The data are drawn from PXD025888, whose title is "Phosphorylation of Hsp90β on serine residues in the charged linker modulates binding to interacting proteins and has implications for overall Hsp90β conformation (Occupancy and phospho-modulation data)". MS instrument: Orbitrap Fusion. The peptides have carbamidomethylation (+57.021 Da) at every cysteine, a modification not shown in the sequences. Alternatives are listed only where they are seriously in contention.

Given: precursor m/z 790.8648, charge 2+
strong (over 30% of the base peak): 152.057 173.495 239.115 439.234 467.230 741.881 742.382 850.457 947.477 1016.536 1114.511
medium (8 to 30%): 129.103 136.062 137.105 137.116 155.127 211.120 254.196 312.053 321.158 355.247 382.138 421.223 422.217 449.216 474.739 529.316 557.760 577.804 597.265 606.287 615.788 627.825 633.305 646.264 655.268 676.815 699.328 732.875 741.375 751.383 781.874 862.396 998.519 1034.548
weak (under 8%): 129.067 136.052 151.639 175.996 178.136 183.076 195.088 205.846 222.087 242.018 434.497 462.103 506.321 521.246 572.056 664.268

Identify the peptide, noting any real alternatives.
IDTHPS(ph)PSHSSTVK(+8)
Confidence: near certain, 98%
Alternatives: none found

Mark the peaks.
mz,ion
137.116,y(1)-H2O+
155.127,y(1)+
211.120,TH-CO internal
239.115,TH internal
254.196,y(2)+
355.247,y(3)+
439.234,a(4)+
449.216,b(4)-H2O+
467.230,b(4)+
521.246,b(10)-H3PO4++
529.316,y(5)+
557.760,y(10)++
597.265,PSHSST internal
627.825,y(12)-H3PO4++
633.305,b(6)-H3PO4+
655.268,b(12)-H2O++
664.268,b(12)++
676.815,y(12)++
741.881,parent-H3PO4++
742.382,parent-H3PO4++ isotope
781.874,parent-H2O++
850.457,y(8)+
1016.536,y(10)-H3PO4+
1114.511,y(10)+